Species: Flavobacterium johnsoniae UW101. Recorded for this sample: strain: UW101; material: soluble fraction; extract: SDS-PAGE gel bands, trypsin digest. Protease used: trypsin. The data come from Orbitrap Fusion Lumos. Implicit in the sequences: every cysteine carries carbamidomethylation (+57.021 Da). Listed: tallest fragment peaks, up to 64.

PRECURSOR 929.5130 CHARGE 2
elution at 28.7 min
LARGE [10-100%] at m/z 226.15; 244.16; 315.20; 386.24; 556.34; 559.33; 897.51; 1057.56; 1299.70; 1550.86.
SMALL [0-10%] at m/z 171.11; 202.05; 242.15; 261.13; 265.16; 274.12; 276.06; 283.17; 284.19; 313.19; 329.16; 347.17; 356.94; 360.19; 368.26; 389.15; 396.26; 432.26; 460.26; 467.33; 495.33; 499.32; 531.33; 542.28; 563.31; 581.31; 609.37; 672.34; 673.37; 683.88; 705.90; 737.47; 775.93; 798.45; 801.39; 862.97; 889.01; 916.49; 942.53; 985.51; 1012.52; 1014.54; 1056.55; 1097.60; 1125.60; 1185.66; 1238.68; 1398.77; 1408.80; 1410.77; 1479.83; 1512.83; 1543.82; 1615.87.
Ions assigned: 244.16 is y2, 315.20 is y3, 226.15 is y2-H2O, 897.51 is precursor-CH4SO++, 1299.70 is y12, 556.34 is y6, 559.33 is b5, 1057.56 is y10, 1550.86 is b15-CH4SO, 386.24 is y4, 432.26 is a4, 495.33 is b5-CH4SO, 1398.77 is y13, 347.17 is b3, 460.26 is b4, 1125.60 is b10-CH4SO, 531.33 is a5, 261.13 is M(+15.99)L internal, 916.49 is b8, 1012.52 is b9-CH4SO, 1238.68 is b11-CH4SO, 1185.66 is y11, 396.26 is b4-CH4SO, 942.53 is y9, 499.32 is y5, 737.47 is b7-CH4SO, 360.19 is M(+15.99)LV internal, 242.15 is GLA internal, 283.17 is b3-CH4SO, 313.19 is GLAA internal, 1479.83 is b14-CH4SO, 171.11 is IG internal, 276.06 is DC internal, 609.37 is b6-CH4SO, 673.37 is b6, 1543.82 is b14, 1408.80 is b13-CH4SO, 329.16 is b3-H2O, 274.12 is CI internal, 389.15 is DCI internal, 284.19 is IIG internal
Ranking:
* KAM(+15.99)LVNKDCIIGLAAPK [0.99]
Formula: C81H144N22O23S2
Intensity explained: 80%
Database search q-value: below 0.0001
Protein match: Homogentisate 1,2-dioxygenase (Fjoh_0728, A5FM05)
Observed mass: 1857.011 Da